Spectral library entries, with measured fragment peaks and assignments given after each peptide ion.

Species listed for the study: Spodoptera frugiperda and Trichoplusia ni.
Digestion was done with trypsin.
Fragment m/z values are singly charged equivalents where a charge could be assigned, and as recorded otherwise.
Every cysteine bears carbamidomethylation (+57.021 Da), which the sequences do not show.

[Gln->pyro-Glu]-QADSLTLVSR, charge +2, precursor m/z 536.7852
136.076		2,
147.113		2,
149.045		14,
153.103		3,
155.081		3 (a2+),
167.056		8,
175.072		5 (int DS-CO),
175.119		7 (y1+),
181.098		3,
183.077		6 (b2+),
183.149		4,
187.144		2 (int LT-CO),
203.066		3 (int DS),
211.144		5,
215.139		12 (int LT),
221.085		5,
223.064		4,
239.095		4,
243.134		4,
245.096		4,
245.125		3 (y2-NH3+),
262.151		24 (y2+),
281.051		31,
298.105		6 (b3+),
299.061		100,
322.139		3,
341.018		5,
344.977		7,
347.229		2,
357.141		5 (a4+),
359.028		14,
361.220		23 (y3+),
367.125		17 (b4-H2O+),
379.232		2 (y7-H2O++),
385.136		20 (b4+),
415.036		47,
452.215		8,
459.268		2,
474.304		28 (y4+),
480.208		6 (b5-H2O+),
503.107		7,
504.109		8,
510.295		2,
527.783		2 (parent-H2O++),
528.275		3 (parent-NH3++),
563.250		3,
575.352		78 (y5+),
577.802		2,
581.253		19 (b6-H2O+),
596.329		3,
599.267		8 (b6+),
670.426		2 (y6-H2O+),
688.438		15 (y6+),
694.346		3 (b7-H2O+),
725.367		3,
744.404		3,
766.380		3,
775.464		7 (y7+),
831.427		15,
881.459		2,
960.472		5,
968.491		3,
1055.526		7,
1056.512		3
Conf.: 0.99